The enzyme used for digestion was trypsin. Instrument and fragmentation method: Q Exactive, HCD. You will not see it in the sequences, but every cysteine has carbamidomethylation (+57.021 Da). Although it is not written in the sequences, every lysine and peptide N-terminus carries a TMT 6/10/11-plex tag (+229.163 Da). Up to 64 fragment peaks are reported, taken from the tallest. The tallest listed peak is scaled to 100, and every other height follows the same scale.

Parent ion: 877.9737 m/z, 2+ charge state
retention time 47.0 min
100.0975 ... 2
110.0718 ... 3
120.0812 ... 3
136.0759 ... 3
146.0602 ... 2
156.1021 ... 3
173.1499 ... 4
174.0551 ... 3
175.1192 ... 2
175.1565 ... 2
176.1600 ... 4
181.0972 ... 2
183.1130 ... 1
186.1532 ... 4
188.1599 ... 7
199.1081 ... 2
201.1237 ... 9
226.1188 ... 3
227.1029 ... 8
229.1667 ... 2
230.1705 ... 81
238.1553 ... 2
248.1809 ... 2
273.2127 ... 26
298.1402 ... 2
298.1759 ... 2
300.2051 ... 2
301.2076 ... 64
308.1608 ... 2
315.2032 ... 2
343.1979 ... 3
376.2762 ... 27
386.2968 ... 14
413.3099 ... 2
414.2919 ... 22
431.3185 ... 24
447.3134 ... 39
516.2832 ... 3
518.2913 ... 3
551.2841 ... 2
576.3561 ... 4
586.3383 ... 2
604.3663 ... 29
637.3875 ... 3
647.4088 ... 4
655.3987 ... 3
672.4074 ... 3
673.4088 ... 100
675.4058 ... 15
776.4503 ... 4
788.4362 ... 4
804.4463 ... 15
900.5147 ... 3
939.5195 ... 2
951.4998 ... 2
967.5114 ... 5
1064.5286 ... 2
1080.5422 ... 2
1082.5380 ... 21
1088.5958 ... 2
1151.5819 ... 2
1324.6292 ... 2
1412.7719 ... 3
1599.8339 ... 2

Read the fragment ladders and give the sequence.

Precursor m/z = 877.9737, charge = 2+, neutral mass = 1753.933 Da.

y series from the C-terminal end, starting value H2O + H+ (19.018):
y1 376.2762: +357.2584 = K(+229.16)
y2 447.3134: +71.0372 = A
y3 576.3561: +129.0427 = E
y4 673.4088: +97.0527 = P
y5 788.4362: +115.0274 = D
y6 951.4998: +163.0636 = Y
y7 1080.5422: +129.0424 = E
y8 1151.5819: +71.0397 = A
Remainder from the last y ion to MH+: 603.36 = an unassigned stretch

From the N-terminus, the b series, with one proton (1.007) as its origin:
b1 301.2076: +300.2003 = A with the terminal +229.16
b2 414.2919: +113.0843 = L/I
b3 604.3663: +190.0744 = W(+3.99)
b4 675.4058: +71.0395 = A
b5 804.4463: +129.0405 = E
b6 967.5114: +163.0651 = Y
b7 1082.5380: +115.0266 = D

The peptide that matches is AIW[Trp->Kynurenin]AEYDPEAK, with a calculated mass of 1753.929 Da. Caveat: nothing in these steps tells L from I.

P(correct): 0.90
Annotation: 136.0759 (imm. Y), 199.1081 (PE-CO internal), 227.1029 (PE internal), 230.1705 (whole tag), 273.2127 (a1), 298.1402 (PEA internal), 301.2076 (b1), 376.2762 (y1), 386.2968 (a2), 414.2919 (b2), 447.3134 (y2), 576.3561 (y3), 604.3663 (b3), 647.4088 (a4), 655.3987 (y4-H2O), 673.4088 (y4), 675.4058 (b4), 776.4503 (a5), 788.4362 (y5), 804.4463 (b5), 939.5195 (a6), 951.4998 (y6), 967.5114 (b6), 1064.5286 (b7-H2O), 1080.5422 (y7), 1082.5380 (b7), 1151.5819 (y8), 1324.6292 (y9-NH3)